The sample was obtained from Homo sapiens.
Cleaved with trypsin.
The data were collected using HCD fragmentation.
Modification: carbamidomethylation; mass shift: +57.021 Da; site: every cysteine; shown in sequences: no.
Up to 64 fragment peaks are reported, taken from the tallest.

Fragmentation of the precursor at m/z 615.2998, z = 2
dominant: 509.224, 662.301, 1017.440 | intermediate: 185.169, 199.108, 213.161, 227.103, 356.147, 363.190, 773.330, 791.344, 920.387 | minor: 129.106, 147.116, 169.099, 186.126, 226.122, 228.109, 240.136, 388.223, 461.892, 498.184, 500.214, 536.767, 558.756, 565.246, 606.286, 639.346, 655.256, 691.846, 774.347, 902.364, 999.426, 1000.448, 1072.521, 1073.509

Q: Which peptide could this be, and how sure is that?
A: IVPEEPSDSEK
Certainty: 0.99

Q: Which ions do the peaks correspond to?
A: [(363.190, "y3"), (565.246, "y5"), (662.301, "y6"), (791.344, "y7"), (920.387, "y8"), (1017.440, "y9"), (509.224, "y9^2+"), (558.756, "y10^2+"), (213.161, "b2"), (773.330, "y7-18"), (999.426, "y9-18"), (500.214, "y9-18^2+"), (199.108, "int. PE-28"), (227.103, "int. PE"), (356.147, "int. PEE"), (655.256, "int. PEEPSD"), (228.109, "int. PE M+1")]

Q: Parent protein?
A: Protein phosphatase 1 regulatory subunit 15B (PPP1R15B, Q5SWA1), residues 502 to 512.

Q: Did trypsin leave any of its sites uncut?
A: No missed sites.

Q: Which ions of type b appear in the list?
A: b2.

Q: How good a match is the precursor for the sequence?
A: The expected m/z is 615.2984, making the error +2.2 ppm.